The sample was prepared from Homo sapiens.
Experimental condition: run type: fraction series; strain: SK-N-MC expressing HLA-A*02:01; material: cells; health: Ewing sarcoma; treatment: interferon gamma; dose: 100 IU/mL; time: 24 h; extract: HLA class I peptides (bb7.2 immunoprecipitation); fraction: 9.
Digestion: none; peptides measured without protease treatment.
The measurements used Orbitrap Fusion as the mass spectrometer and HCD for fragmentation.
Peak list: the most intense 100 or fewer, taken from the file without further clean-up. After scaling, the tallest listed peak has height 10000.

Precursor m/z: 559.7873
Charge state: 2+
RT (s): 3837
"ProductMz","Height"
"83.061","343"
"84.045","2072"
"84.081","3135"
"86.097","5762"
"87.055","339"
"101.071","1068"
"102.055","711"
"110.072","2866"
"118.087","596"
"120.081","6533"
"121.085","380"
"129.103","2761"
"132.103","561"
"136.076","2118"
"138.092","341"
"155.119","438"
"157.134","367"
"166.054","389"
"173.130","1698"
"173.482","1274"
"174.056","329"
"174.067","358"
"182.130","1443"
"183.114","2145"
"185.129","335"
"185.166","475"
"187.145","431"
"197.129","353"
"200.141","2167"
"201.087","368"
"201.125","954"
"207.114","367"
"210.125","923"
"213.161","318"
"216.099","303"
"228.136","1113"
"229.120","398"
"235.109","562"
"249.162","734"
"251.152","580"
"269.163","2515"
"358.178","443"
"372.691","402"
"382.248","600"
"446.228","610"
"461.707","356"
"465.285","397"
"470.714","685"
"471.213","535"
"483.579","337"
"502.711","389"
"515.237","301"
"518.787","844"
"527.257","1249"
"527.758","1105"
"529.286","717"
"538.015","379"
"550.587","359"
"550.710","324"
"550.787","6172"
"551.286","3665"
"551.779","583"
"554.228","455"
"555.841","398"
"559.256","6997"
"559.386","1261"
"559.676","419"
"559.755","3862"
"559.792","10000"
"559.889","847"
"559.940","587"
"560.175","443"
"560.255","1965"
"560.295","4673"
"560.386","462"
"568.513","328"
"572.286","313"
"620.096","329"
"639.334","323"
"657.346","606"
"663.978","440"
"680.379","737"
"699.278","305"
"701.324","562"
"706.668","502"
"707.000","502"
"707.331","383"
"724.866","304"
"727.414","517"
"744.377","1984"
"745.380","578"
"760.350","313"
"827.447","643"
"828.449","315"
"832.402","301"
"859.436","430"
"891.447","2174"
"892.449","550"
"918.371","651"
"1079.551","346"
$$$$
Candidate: QVFSQM(+15.99)IHL (99%)
Formula: C50H79N13O14S | Theoretical neutral mass: 1117.5590 Da | Precursor error: +0.9 ppm | Matched intensity: 50% | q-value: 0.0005 | Species: Homo sapiens | Observed mass: 1117.560 Da
Assignments: 84.05 imm(Q-NH3), 86.10 imm(L/I), 101.07 a1, 110.07 imm(H), 120.08 imm(F), 121.09 imm(F) 13C, 132.10 y1, 200.14 a2, 207.11 int. FS-CO, 210.13 b2-H2O, 216.10 int. SQ, 228.14 b2, 235.11 int. FS, 251.15 y2-H2O, 269.16 y2, 358.18 b3-NH3, 372.69 y6++, 382.25 y3, 446.23 y7++, 465.29 y4-CH4SO, 529.29 y4, 550.79 parent-H2O++, 551.29 parent-H2O++ 13C, 559.79 parent++, 572.29 b5-H2O, 657.35 y5, 680.38 y6-CH4SO, 744.38 y6, 745.38 y6 13C, 827.45 y7-CH4SO, 828.45 y7-CH4SO 13C, 832.40 b7-H2O, 891.45 y7, 892.45 y7 13C